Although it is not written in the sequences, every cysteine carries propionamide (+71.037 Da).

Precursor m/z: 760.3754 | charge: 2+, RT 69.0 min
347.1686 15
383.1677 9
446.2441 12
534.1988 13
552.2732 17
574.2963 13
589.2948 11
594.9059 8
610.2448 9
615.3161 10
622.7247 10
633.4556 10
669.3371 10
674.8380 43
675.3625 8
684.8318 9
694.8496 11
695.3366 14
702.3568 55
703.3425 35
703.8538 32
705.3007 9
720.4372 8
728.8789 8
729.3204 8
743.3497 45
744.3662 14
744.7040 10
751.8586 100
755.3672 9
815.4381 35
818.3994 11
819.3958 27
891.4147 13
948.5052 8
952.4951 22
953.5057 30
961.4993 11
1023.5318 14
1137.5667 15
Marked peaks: 347.1686 [y3], 446.2441 [y4], 574.2963 [y5], 702.3568 [y6], 815.4381 [y7], 952.4951 [y8], 1023.5318 [y9], 1137.5667 [y10], 674.8380 [y12²⁺], 703.3425 [y13²⁺], 383.1677 [b4], 705.3007 [b7], 818.3994 [b8], 694.8496 [y13-NH3²⁺], 751.8586 [parent-NH3²⁺]
Candidate: NGPNNAHIQQVGDR [99%]
Mods: none | Formula: C61H98N24O22 | Mass error: +4.9 ppm | Bond coverage: 10 of 13 | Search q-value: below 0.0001 | Measured neutral mass: 1518.736 Da

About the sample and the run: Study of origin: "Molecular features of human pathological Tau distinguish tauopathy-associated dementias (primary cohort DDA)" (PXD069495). The sample originates from Homo sapiens. Sample conditions: material: cerebral cortex; clinical group: chronic traumatic encephalopathy; extract: sarkosyl-insoluble fraction. Proteolysis was carried out with trypsin. The measurements were made on timsTOF Pro.